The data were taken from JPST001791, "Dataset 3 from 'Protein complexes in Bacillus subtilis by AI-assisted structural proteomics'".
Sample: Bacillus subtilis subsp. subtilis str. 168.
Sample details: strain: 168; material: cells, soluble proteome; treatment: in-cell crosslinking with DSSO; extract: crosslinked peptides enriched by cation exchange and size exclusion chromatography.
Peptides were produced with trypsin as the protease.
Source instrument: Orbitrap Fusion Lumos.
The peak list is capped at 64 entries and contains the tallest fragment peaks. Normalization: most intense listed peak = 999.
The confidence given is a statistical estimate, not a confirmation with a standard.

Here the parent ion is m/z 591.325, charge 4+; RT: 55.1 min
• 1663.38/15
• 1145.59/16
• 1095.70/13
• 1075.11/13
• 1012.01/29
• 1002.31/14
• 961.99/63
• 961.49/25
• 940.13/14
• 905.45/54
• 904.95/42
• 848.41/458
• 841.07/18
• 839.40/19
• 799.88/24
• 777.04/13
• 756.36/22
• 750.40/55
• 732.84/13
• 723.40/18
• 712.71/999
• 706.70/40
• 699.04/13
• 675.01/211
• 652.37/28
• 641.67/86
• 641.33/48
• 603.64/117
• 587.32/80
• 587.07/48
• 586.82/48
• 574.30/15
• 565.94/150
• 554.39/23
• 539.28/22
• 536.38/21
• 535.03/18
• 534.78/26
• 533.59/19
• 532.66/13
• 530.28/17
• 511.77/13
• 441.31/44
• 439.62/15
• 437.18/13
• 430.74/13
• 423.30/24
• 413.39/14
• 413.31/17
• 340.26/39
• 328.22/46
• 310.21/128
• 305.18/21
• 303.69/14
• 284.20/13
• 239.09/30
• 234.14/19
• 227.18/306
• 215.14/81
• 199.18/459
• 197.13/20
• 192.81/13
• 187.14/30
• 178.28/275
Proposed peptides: {"IILTLLPSHDNLGDHAIAYASK": "99%"}
Modifications: none | Formula: C107H172N28O32 | Calculated monoisotopic mass: 2361.2692 Da | Matched intensity: 86% | Cleavages seen: 15 of 21 | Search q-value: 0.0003 | Taxon: Bacillus subtilis
Fragment ions: 187.14 int(LT-CO) | 197.13 int(LT-H2O) | 199.18 a2 | 215.14 int(LT) | 227.18 b2 | 234.14 y2 | 305.18 y3 | 310.21 int(ILT-H2O) | 328.22 int(ILT) | 340.26 b3 | 413.31 a4 | 423.30 b4-H2O | 430.74 y8(2+) | 437.18 int(PSHD) | 441.31 b4 | 533.59 y15(3+) | 534.78 y20(4+) | 535.03 y20(4+) 13C | 536.38 b5-H2O | 539.28 y5 | 554.39 b5 | 565.94 y16(3+) | 586.82 parent-H2O(4+) | 587.07 parent-NH3(4+) | 587.32 parent-NH3(4+) 13C | 603.64 y17(3+) | 641.33 y18(3+) | 641.67 y18(3+) 13C | 652.37 y6 | 675.01 y19(3+) | 712.71 y20(3+) | 723.40 y7 | 750.40 y21(3+) | 756.36 y14(2+) | 799.88 y15(2+) | 839.40 y16-H2O(2+) | 848.41 y16(2+) | 904.95 y17(2+) | 905.45 y17(2+) 13C | 961.49 y18(2+) | 1012.01 y19(2+) | 1145.59 y11